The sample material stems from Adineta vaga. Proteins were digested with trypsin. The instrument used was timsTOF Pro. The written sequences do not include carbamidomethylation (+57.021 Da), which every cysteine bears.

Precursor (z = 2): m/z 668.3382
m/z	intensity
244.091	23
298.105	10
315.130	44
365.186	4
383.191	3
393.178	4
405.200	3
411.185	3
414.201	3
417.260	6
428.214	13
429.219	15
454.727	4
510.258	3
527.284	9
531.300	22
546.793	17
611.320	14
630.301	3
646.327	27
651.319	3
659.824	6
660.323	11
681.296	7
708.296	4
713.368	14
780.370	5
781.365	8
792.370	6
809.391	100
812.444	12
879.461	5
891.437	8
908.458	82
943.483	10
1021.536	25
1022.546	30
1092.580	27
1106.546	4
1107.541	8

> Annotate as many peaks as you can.
y3 +NRK: 417.26
y4 +N: 531.30
y5 +D: 646.33
y6 +Y: 809.39
y6^2: 405.20
y7 +V: 908.46
y8 +L: 1021.54
y9 +A: 1092.58
y9^2: 546.79
y10^2 +E: 611.32
b2 +NE: 244.09
b3 +A: 315.13
b4 +L: 428.21
b5 +V: 527.28
y6-NH3: 792.37
y7-NH3: 891.44
b3-NH3: 298.11
b4-NH3: 411.19
b5-NH3: 510.26
parent-NH3^2: 659.82
y8 isotope: 1022.55

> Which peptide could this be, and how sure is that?
1) NEALVYDNNRK - secure

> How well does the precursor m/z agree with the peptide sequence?
That is an error of +3.0 ppm, since the calculated m/z is 668.3362.

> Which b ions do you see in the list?
b2, b3, b4 and b5.

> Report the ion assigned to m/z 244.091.
Peak at m/z 244.091, assigned b2: the first 2 residues (NE), charge 1+.